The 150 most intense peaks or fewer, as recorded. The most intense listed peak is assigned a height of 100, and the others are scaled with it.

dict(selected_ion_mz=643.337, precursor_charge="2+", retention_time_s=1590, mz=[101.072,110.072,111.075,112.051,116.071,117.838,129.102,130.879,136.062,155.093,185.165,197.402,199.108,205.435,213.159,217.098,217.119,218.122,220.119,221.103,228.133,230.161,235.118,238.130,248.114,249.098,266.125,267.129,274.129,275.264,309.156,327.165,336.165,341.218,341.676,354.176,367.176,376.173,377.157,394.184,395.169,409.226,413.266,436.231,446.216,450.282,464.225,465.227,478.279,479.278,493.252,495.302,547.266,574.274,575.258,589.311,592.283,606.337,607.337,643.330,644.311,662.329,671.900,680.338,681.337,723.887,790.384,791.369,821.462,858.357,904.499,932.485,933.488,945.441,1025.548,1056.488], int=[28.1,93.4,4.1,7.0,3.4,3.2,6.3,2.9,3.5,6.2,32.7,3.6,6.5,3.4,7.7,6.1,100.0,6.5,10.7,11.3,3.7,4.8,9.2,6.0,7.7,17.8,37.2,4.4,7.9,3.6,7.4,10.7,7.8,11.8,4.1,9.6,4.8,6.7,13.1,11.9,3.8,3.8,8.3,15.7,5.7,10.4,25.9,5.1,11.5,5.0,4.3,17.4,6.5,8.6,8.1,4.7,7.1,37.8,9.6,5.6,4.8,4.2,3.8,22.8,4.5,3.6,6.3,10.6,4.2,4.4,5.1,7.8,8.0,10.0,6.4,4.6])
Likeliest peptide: LVQHQPTQHPT (99%)
PTMs: none | Theoretical neutral mass: 1284.6575 Da | Explained intensity: 70% | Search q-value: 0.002 | Termini: one end was not made by the enzyme
Explained peaks: 101.072 = imm(Q); 110.072 = imm(H); 111.075 = imm(H) isotope; 185.165 = a2; 199.108 = y2-18; 213.159 = b2; 217.119 = y2; 218.122 = y2 isotope; 228.133 = internal-VQ; 235.118 = internal-HP; 238.130 = internal-QH-28; 266.125 = internal-QH; 267.129 = internal-QH isotope; 309.156 = internal-QPT-18; 327.165 = internal-QPT; 336.165 = y3-18; 341.218 = b3; 354.176 = y3; 394.184 = internal-QHQ; 450.282 = a4; 464.225 = y4-18; 465.227 = y4-18 isotope; 478.279 = b4; 479.278 = b4 isotope; 493.252 = internal-VQHQ; 589.311 = b5-17; 606.337 = b5; 607.337 = b5 isotope; 662.329 = y6-18; 680.338 = y6; 681.337 = y6 isotope; 790.384 = y7-18; 791.369 = y7-17; 904.499 = a8; 932.485 = b8; 933.488 = b8 isotope; 945.441 = y8; 1056.488 = y9-17

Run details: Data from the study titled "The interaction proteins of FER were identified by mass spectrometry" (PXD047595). Source species: Arabidopsis thaliana. Proteolysis: trypsin. Mass spectrometer Q Exactive Plus, fragmentation HCD.